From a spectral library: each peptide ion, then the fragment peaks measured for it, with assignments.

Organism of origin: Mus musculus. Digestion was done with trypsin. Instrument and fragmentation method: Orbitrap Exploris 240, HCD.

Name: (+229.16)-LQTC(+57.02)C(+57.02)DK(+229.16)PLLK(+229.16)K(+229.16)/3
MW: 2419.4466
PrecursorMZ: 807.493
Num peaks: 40
110.07 135
125.80 43
136.08 54
159.14 123
176.17 47
230.17 266 tag ion
230.18 162
315.26 41 a1
343.26 88 b1
376.28 93 y1
471.32 94 b2
528.88 68 y5²⁺
682.86 102 b7²⁺
692.42 40
707.01 42
707.51 511 y6²⁺
733.54 81 y2
755.12 59
792.82 45
801.49 50 prec-H2O³⁺
846.63 53 y3
892.50 99
898.63 48
925.06 45 y9²⁺
975.58 77 y10²⁺
1007.45 415 b6
1014.53 72
1023.10 46 b11²⁺
1031.10 42 y11-NH3²⁺
1039.61 112 y11²⁺
1052.61 60
1055.56 68
1056.76 211 y5
1096.15 128
1122.67 47
1123.16 121
1131.17 96
1131.68 999
1255.90 122
2104.21 75
P(correct): 0.99

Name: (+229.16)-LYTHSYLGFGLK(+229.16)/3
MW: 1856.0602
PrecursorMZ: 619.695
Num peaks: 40
110.07 932 Imm-H
120.08 681 Imm-F
136.08 395 Imm-Y
159.09 109
175.12 248
230.17 883 tag ion
248.18 169
331.22 144
343.25 93 b1
358.72 162
372.72 259 b4²⁺
376.28 999 y1
402.23 173
407.23 428 b5-H2O²⁺
416.23 388 b5²⁺
433.30 96
445.26 113
448.77 92
472.30 163
473.26 859
473.33 286
474.76 136
483.77 96
489.36 140 y2
506.32 118 b2
546.38 288 y3
558.35 158
589.35 91 b3-H2O
592.33 133
607.37 320 b3
684.45 96
693.45 136 y4
719.36 253
750.47 342 y5
773.12 151
849.94 178
863.56 125 y6
884.43 95
907.50 92
1080.59 94
P(correct): 0.99